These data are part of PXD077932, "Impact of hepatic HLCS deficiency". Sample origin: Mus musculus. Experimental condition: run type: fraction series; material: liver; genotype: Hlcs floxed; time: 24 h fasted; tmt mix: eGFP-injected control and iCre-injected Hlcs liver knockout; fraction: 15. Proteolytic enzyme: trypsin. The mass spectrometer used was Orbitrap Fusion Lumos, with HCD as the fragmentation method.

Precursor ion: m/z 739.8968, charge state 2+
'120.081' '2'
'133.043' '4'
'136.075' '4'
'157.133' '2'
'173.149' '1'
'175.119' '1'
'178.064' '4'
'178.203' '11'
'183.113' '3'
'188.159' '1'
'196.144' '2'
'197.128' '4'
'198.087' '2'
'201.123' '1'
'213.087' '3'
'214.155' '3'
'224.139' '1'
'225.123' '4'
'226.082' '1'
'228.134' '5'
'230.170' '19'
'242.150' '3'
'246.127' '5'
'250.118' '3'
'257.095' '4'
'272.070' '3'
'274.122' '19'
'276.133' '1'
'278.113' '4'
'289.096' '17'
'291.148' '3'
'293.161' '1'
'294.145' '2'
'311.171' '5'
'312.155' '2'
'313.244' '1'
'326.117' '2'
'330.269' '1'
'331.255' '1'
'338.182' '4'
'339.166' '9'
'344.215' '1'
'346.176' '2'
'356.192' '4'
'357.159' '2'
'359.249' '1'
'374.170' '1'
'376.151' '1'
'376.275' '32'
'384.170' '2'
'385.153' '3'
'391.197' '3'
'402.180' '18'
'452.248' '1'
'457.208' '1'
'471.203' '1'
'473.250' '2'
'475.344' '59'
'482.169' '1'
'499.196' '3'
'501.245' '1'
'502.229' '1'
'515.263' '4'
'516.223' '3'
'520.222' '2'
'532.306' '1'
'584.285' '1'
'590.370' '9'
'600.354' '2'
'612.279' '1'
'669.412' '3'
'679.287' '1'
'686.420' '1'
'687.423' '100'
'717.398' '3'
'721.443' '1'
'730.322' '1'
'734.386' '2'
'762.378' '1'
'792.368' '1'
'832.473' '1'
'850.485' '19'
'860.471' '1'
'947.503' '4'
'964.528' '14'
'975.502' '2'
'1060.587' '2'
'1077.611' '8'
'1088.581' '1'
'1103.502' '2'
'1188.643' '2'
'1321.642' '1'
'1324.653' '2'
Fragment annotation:
| m/z | ion |
|---|---|
| 687.423 | y4+ |
| 475.344 | y2+ |
| 376.275 | y1+ |
| 274.122 | b2+ |
| 230.170 | intact tag |
| 850.485 | y5+ |
| 402.180 | b3+ |
| 289.096 | C(cam)Q internal |
| 964.528 | y6+ |
| 590.370 | y3+ |
| 1077.611 | y7+ |
| 246.127 | a2+ |
| 228.134 | LN internal |
| 136.075 | immonium Y |
| 278.113 | NY internal |
| 947.503 | y6-NH3+ |
| 515.263 | b4+ |
| 133.043 | immonium C(cam) |
| 356.192 | QLN internal |
| 214.155 | QL-CO internal |
| 391.197 | LNY internal |
| 516.223 | C(cam)QLN internal |
| 242.150 | QL internal |
| 669.412 | y4-H2O+ |
| 213.087 | PD internal |
| 250.118 | NY-CO internal |
| 385.153 | b3-NH3+ |
| 1060.587 | y7-NH3+ |
| 1188.643 | y8-NH3+ |
| 312.155 | PDV internal |
| 384.170 | b3-H2O+ |
| 376.151 | YPD internal |
| 612.279 | b5-NH3+ |
| 832.473 | y5-H2O+ |
| 359.249 | y1-NH3+ |
| 792.368 | b6+ |
Top hit: LC(cam)QLNYPDVK(tmt)
Probability correct: 99%
Chemical formula: C63[13C]4H108N15[15N]O19S
Calculated mass: 1477.7802 Da
Matched intensity: 76%
Bond coverage: 8 of 9
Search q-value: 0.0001
Source protein: NAD-capped RNA hydrolase NUDT12 (Nudt12, Q9DCN1)
Residues: 176-185
Protein's organism: Mus musculus
Order not fixed by the main ion series: L1-C2